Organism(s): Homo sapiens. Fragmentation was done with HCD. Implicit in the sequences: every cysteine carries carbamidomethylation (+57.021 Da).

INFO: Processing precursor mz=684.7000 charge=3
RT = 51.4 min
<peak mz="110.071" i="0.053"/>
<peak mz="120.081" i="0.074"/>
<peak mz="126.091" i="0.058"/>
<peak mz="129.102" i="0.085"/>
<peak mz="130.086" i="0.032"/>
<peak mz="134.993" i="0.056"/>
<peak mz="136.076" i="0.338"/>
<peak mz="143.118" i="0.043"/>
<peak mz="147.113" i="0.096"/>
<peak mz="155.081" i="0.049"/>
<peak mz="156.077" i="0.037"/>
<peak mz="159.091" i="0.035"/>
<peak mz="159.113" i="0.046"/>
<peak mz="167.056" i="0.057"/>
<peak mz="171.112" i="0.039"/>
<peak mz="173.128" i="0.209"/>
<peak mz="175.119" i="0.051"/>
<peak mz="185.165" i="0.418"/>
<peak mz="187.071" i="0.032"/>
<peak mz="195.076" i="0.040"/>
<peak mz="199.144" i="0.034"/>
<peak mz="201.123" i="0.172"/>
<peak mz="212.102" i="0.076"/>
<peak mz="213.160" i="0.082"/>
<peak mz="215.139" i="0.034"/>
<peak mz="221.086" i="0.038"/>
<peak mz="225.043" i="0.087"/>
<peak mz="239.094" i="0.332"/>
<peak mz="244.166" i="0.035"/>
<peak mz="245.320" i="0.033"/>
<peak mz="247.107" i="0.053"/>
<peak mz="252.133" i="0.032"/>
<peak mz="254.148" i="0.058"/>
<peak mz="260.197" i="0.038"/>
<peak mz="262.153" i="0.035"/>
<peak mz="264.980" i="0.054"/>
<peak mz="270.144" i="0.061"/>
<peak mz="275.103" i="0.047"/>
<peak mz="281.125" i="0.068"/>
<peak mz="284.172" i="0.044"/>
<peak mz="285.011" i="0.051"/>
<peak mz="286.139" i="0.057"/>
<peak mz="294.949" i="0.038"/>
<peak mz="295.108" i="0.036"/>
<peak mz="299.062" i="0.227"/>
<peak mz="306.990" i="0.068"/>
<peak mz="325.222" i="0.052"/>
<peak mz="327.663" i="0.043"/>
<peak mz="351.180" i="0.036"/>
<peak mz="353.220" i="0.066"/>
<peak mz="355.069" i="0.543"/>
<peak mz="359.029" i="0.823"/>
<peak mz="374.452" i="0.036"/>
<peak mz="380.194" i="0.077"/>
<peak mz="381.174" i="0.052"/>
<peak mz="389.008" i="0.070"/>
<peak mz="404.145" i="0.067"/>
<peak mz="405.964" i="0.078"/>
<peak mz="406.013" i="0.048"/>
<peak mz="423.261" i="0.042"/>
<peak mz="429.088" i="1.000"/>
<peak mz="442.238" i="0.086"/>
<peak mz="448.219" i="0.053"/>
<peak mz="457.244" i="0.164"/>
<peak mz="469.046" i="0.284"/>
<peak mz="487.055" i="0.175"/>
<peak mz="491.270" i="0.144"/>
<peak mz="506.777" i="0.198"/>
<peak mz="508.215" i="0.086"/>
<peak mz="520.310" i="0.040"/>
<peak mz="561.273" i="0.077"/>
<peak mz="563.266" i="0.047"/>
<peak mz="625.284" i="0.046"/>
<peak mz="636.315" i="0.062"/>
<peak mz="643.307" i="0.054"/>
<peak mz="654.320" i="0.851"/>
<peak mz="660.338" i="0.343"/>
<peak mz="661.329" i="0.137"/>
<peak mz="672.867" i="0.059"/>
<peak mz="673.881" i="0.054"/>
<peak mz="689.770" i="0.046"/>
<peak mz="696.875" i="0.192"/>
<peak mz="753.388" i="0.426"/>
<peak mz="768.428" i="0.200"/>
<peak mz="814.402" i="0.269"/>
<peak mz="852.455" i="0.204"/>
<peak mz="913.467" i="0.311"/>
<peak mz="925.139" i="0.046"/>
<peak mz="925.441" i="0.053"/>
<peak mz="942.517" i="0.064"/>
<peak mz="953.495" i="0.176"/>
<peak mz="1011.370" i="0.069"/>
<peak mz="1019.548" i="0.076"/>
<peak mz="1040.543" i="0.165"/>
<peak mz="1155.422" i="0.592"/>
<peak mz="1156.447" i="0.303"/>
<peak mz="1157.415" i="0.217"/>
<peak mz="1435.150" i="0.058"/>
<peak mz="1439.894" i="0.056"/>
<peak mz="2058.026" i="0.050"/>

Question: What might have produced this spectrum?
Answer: NPSVYVPGVVSTVVPDSAHK
Reliability: 0.90

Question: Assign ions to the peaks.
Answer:
| m/z | ion |
|---|---|
| 147.113 | y1+ +K |
| 284.172 | y2+ +H |
| 442.238 | y4+ +SA |
| 654.320 | y6+ +PD |
| 327.663 | y6++ |
| 753.388 | y7+ +V |
| 852.455 | y8+ +V |
| 953.495 | y9+ +T |
| 1040.543 | y10+ +S |
| 696.875 | y14++ |
| 212.102 | b2+ +NP |
| 561.273 | b5+ +SVY |
| 660.338 | b6+ +V |
| 814.402 | b8+ +PG |
| 913.467 | b9+ +V |
| 129.102 | y1-H2O+ |
| 130.086 | y1-NH3+ |
| 636.315 | y6-H2O+ |
| 195.076 | b2-NH3+ |
| 281.125 | b3-H2O+ |
| 380.194 | b4-H2O+ |
| 381.174 | b4-NH3+ |
| 643.307 | b6-NH3+ |
| 254.148 | int. VPG |
| 353.220 | int. VPGV |
| 508.215 | int. PDSAH |
| 110.071 | Imm-H |
| 136.076 | Imm-Y |

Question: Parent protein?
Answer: Splicing factor U2AF 65 kDa subunit (U2AF2, P26368), residues 241 to 260.

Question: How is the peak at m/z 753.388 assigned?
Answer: m/z: 753.388 | Ion: y7+ | Description: the last 7 residues (VPDSAHK), charge 1+

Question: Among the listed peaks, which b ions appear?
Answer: b2, b5, b6, b8 and b9.

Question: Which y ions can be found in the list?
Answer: y1, y2, y4, y6, y7, y8, y9, y10 and y14.